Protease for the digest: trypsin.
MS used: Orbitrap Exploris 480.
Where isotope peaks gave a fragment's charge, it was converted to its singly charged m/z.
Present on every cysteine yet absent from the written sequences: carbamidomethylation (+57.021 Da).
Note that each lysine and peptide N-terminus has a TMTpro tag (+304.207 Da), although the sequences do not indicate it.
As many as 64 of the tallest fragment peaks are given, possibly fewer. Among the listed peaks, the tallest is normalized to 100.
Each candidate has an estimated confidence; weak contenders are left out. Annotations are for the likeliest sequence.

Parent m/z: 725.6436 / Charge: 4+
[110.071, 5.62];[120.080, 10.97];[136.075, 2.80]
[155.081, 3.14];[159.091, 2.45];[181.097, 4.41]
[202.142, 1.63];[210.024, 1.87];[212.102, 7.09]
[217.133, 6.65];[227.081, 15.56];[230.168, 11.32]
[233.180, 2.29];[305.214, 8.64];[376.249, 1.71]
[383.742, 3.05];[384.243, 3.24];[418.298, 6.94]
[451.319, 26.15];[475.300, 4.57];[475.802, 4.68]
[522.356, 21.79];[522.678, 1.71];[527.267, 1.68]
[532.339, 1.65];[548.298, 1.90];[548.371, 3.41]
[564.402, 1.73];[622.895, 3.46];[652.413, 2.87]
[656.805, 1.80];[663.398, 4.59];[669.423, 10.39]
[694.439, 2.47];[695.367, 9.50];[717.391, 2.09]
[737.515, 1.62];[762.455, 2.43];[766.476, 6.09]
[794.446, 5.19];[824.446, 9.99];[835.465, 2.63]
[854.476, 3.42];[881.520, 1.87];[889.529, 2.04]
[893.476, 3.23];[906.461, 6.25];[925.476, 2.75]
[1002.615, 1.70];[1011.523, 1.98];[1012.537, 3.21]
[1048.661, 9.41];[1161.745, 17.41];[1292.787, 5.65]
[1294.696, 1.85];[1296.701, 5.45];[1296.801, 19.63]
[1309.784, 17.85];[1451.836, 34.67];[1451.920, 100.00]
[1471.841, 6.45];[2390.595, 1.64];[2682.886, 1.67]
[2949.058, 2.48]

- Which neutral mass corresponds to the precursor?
  (m/z − 1.00728) × 4 = 2898.545 Da.

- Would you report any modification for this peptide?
  Yes, list oxidation on M6 and oxidation on M10.

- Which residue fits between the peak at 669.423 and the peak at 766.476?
  The difference is 97.053, which corresponds to proline (P), residue mass 97.053.

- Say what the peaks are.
  451.319 -> y1, 522.356 -> y2, 1161.745 -> b5, 120.080 -> Imm-F, 669.423 -> y3, 1048.661 -> b4, 305.214 -> tag ion, 212.102 -> internal GGP, 1471.841 -> b7, 766.476 -> y4, 475.802 -> b3^2+i, 475.300 -> b3^2, 383.742 -> y4^2, 136.075 -> Imm-Y, 737.515 -> b1

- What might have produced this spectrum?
  - KPDVIM(ox)YGGM(ox)DATGGPFAK [firm]

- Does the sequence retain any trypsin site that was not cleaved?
  None.